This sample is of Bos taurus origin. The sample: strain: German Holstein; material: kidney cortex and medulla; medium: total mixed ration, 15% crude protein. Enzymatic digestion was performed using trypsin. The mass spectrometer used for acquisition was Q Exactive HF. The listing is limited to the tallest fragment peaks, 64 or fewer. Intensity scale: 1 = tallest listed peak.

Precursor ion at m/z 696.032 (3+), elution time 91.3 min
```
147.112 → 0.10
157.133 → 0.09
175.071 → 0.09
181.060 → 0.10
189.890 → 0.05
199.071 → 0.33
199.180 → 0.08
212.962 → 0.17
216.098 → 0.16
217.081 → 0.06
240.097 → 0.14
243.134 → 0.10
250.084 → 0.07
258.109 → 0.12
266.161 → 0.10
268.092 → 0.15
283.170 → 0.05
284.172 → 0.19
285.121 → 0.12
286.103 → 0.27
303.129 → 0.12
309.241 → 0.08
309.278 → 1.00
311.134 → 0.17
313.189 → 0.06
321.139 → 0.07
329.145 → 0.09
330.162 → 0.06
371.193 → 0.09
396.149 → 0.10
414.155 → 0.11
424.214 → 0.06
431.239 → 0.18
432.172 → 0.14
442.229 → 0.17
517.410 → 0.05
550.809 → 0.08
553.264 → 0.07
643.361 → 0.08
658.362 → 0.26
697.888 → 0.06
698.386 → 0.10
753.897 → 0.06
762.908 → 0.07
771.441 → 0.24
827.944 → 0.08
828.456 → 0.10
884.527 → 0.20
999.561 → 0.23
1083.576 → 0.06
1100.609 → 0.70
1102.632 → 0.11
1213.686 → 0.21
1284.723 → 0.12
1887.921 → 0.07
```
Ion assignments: y1 +K at 147.112, y2 +H at 284.172, y3 +F at 431.239, y5 +NL at 658.362, y6 +I at 771.441, y7 +L at 884.527, y8 +D at 999.561, y9 +T at 1100.609, y9++ at 550.809, y10 +I at 1213.686, y11 +A at 1284.723, b2 +(ac)-SS at 217.081, b4 +SQ at 432.172, y2-H2O at 266.161, y9-NH3 at 1083.576, y12-H2O++ at 697.888, y12-NH3++ at 698.386, y13-NH3++ at 762.908, b2-H2O at 199.071, b3-H2O at 286.103, b4-H2O at 414.155, int(SS) at 175.071, int(SQ) at 216.098, int(EQ-H2O) at 240.097, int(LE) at 243.134, int(EQ) at 258.109, int(SSQ-H2O) at 285.121, int(SSQ) at 303.129, int(EQA-H2O) at 311.134, int(QAI) at 313.189, int(EQA) at 329.145, int(ITD) at 330.162, int(QLE) at 371.193, int(LEQA) at 442.229
Proposed peptide: (ac)-SSSQLEQAITDLINLFHK (99%)
Chemical formula: C92H148N24O31 | Monoisotopic mass: 2085.0742 Da | Share of listed intensity explained: 66% | Bond coverage: 12 of 17 | Species: Bos taurus | Order not fixed by the main ion series: S1-S2, S3-Q4, L5-Q7, N14-L15